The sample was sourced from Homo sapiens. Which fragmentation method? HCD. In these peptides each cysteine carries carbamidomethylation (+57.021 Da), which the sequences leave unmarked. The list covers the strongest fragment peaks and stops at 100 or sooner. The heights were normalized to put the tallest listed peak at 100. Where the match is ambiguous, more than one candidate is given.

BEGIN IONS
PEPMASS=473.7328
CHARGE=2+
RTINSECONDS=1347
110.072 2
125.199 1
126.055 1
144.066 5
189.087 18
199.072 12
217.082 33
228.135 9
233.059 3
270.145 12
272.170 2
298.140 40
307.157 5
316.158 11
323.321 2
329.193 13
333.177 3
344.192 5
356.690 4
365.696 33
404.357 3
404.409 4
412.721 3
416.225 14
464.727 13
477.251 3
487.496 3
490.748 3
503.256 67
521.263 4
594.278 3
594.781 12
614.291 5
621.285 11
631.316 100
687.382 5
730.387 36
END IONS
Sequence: DTVQSSGPR, 0.99
Mods: none
Monoisotopic mass: 945.4516 Da
Mass error: -0.6 ppm
Protein match: Leucine-rich repeat flightless-interacting protein 1 (LRRFIP1, Q32MZ4)
Organism: Homo sapiens
Residues the ladder does not order: D1-T2, P8-R9
Annotated peaks:
* 631.316 = y6
* 503.256 = y5
* 298.140 = b3-H2O
* 730.387 = y7
* 217.082 = b2
* 365.696 = y7(2+)
* 189.087 = a2
* 416.225 = y4
* 329.193 = y3
* 464.727 = parent-H2O(2+)
* 199.072 = b2-H2O
* 316.158 = y6(2+)
* 228.135 = int VQ
* 307.157 = y6-H2O(2+)
* 614.291 = y6-NH3
* 356.690 = y7-H2O(2+)
* 272.170 = y2